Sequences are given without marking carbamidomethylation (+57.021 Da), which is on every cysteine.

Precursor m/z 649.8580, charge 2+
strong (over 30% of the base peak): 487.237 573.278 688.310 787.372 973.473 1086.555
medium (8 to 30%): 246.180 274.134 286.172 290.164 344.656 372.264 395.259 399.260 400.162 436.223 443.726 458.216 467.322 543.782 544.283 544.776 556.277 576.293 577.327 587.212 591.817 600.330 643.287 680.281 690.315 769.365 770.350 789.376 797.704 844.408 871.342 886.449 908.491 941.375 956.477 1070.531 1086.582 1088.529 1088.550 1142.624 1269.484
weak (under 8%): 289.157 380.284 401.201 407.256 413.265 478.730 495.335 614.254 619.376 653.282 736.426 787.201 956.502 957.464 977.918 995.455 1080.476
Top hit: VLLSVVDHFNR
Estimated probability: 99%
Modified residues: none | Matched intensity: 56% | Bond coverage: 9 of 10 | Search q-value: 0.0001 | Observed mass: 1297.701 Da | Order taken from the database: N10-R11
Peak annotations: y5 = 688.310; y6 = 787.372; y8 = 973.473; y4 = 573.278; y8++ = 487.237; y3 = 436.223; b4-H2O = 395.259; y9++ M+1 = 544.283; y9++ = 543.782; y9 = 1086.582; y7 = 886.449; y7++ = 443.726; y6-NH3 = 770.350; y10-NH3++ = 591.817; y5++ = 344.656; y8-NH3 = 956.477; internal SVV = 286.172; y6-H2O = 769.365; y10++ = 600.330; y8-NH3++ = 478.730; b4 = 413.265; y2 = 289.157; internal SVVD = 401.201

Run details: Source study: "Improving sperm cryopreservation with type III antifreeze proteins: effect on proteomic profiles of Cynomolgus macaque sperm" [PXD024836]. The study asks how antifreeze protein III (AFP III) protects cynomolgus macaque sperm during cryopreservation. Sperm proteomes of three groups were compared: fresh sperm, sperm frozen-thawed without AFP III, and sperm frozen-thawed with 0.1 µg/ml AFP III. Conditions of this sample: organism: Macaca fascicularis; material: sperm. Peptides were produced with trypsin as the protease. Data acquired on timsTOF Pro.